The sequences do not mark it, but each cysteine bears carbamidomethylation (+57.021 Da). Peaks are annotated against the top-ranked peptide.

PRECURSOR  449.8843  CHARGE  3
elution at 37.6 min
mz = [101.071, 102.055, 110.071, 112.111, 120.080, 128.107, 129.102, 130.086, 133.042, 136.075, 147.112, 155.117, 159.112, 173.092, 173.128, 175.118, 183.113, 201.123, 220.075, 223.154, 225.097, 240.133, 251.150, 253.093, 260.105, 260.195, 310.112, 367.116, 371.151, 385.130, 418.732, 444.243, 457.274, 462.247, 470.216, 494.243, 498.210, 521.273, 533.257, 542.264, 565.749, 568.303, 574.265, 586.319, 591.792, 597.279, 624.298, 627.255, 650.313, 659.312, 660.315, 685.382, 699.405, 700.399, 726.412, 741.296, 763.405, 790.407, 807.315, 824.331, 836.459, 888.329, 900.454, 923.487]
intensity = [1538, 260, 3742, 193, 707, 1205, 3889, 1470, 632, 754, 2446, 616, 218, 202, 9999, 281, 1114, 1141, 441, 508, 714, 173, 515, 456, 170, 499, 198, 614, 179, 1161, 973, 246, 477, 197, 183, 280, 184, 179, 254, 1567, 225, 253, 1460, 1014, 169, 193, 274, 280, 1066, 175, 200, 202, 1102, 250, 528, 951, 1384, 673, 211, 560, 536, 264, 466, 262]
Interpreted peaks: y1 +K at 147.11 | y2 +I at 260.20 | y4 +NM[Oxidation] at 521.27 | y5 +E at 650.31 | y6 +I at 763.41 | y7 +H at 900.45 | y8++ +S at 494.24 | y9++ +C at 574.27 | b2 +TV at 201.12 | y1-H2O at 129.10 | y1-NH3 at 130.09 | y4-CH4SO at 457.27 | y5-CH4SO at 586.32 | y6-CH4SO at 699.41 | y7-CH4SO at 836.46 | y8-CH4SO at 923.49 | y8-CH4SO++ at 462.25 | y9-CH4SO++ at 542.26 | y9-NH3++ at 565.75 | b2-H2O at 183.11 | a2 at 173.13 | internal HI-CO at 223.15 | internal SH at 225.10 | internal HI at 251.15 | internal VC at 260.11 | internal CSH-H2O at 367.12 | internal CSH at 385.13 | internal CSHI at 498.21 | E immonium at 102.06 | H immonium at 110.07 | C(cam) immonium at 133.04
Likeliest peptide: TVCSHIENM[Oxidation]IK
Posterior probability: 99%
Next best: none
Chemical formula: C55H94N16O19S2
Precursor error: -0.9 ppm
Share of listed intensity explained: 74%
Bonds covered: 8 of 10
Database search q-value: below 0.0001
Protein match: Large ribosomal subunit protein uL6 (MEDL_39267, A0A8S3T6V3)
Precursor neutral mass: 1346.631 Da

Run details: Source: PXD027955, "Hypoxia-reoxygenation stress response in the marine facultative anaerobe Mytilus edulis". Organism: Mytilus edulis. The digestion used trypsin. Acquisition was done on Q Exactive.